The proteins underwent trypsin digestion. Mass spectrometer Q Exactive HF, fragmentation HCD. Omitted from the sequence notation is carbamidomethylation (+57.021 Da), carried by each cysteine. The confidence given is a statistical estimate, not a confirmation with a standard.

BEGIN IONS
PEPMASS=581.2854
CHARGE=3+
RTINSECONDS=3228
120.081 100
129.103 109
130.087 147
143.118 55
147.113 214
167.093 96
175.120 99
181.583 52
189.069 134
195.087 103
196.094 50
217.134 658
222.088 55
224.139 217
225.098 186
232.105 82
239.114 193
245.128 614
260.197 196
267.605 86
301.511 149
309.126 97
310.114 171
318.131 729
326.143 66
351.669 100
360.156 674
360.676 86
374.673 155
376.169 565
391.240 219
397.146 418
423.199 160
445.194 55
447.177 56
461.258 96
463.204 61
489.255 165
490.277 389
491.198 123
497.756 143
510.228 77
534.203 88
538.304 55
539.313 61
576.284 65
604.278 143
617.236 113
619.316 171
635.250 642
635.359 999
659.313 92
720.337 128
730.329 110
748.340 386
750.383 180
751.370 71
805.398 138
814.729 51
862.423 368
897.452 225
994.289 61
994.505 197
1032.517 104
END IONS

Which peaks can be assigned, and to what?
y5 635.36
b6++ 318.13
internal PFD 360.16
internal PF-CO 217.13
b6 635.25
internal PF 245.13
internal PFM 376.17
internal SHGD 397.15
b7 748.34
y7 897.45
y3 391.24
y1 147.11
y8 994.51
y2 260.20
b2 239.11
internal HS 225.10
y6 750.38
internal HGD 310.11
internal PFMI 489.26
b8++ 423.20
b7++ 374.67
y1-NH3 130.09
y8++ 497.76
internal PFDPF 604.28
a7 720.34
internal DPFM 491.20
b6-H2O 617.24
b7-H2O 730.33
y1-H2O 129.10
internal HG 195.09
imm. F 120.08
b6-H2O++ 309.13
internal HG-CO 167.09
b4++ 232.11
b3 326.14
b4 463.20
b4-H2O 445.19
y4 538.30

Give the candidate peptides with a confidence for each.
#1 THSHGDLPFDPFMIK - near certain

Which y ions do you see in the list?
y1, y2, y3, y4, y5, y6, y7 and y8.

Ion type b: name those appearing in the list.
b2, b3, b4, b6, b7 and b8.

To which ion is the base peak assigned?
It is y5 at m/z 635.359: the last 5 residues (PFMIK), charge 1+.